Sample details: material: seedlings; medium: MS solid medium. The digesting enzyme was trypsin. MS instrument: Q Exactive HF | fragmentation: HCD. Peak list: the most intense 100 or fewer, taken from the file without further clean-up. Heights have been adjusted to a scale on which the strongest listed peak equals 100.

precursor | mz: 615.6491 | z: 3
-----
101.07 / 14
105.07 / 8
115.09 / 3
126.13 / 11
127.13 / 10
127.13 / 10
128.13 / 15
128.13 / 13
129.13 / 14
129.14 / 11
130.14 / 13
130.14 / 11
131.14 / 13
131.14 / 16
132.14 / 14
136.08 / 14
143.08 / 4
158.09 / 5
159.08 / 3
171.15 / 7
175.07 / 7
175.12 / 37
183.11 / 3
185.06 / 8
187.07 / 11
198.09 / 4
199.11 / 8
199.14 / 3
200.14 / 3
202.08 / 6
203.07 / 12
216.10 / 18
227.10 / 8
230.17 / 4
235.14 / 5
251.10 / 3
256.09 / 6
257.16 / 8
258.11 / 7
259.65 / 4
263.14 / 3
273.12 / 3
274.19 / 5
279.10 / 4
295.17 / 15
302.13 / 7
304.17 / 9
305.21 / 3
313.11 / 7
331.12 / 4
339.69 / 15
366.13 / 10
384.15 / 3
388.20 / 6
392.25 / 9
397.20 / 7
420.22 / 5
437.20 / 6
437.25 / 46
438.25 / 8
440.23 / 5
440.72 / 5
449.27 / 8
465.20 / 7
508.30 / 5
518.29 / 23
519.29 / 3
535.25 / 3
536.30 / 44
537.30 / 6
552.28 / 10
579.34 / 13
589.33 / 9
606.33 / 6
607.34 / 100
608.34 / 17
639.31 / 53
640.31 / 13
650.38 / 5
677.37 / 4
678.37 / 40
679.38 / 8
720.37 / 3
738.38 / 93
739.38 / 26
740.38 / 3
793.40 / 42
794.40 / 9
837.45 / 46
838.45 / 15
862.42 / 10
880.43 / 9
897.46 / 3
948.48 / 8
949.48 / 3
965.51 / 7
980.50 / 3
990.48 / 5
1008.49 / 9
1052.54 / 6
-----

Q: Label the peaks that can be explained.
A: 101.07 Imm-Q, 115.09 int. AA-CO, 126.13 tag reporter, 127.13 tag reporter, 127.13 tag reporter, 128.13 tag reporter, 128.13 tag reporter, 129.13 tag reporter, 129.14 tag reporter, 130.14 tag reporter, 130.14 tag reporter, 131.14 tag reporter, 131.14 tag reporter, 132.14 tag reporter, 136.08 Imm-Y, 143.08 int. AA, 158.09 y1-NH3, 159.08 int. SA, 171.15 int. VV-CO, 175.07 int. DS-CO, 175.12 y1, 185.06 int. DS-H2O, 187.07 int. AD, 198.09 int. SQ-H2O, 199.14 int. VV, 203.07 int. DS, 216.10 int. SQ, 235.14 int. YV-CO, 251.10 int. DY-CO, 257.16 y2-NH3, 258.11 int. AAD, 263.14 int. YV, 274.19 y2, 279.10 int. DY, 302.13 int. VSD, 305.21 cleaved tag, 313.11 int. DSQ-H2O, 331.12 int. DSQ, 366.13 int. SDY, 392.25 b1, 420.22 y3-NH3, 437.25 y3, 438.25 y3 M+1, 449.27 b2, 465.20 int. VSDY, 508.30 a3, 518.29 b3-H2O, 519.29 b3-H2O M+1, 535.25 y4-NH3, 536.30 b3, 537.30 b3 M+1, 552.28 y4, 579.34 a4, 589.33 b4-H2O, 607.34 b4, 608.34 b4 M+1, 639.31 y5, 640.31 y5 M+1, 650.38 a5, 678.37 b5, 679.38 b5 M+1, 720.37 y6-H2O, 738.38 y6, 739.38 y6 M+1, 740.38 y6 M+2, 793.40 b6, 794.40 b6 M+1, 837.45 y7, 838.45 y7 M+1, 862.42 b7-H2O, 880.43 b7, 948.48 y8-NH3, 949.48 y8-NH3 M+1, 965.51 y8, 980.50 a8, 990.48 b8-H2O, 1008.49 b8, 1052.54 y9

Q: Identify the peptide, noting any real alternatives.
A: (+304.21)-SGSAADSQVVSDYVR
Est. probability: 99%

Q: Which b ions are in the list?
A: b1, b2, b3, b4, b5, b6, b7 and b8.

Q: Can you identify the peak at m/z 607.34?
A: What appears at m/z 607.34 is b4, namely the first 4 residues (SGSA), charge 1+.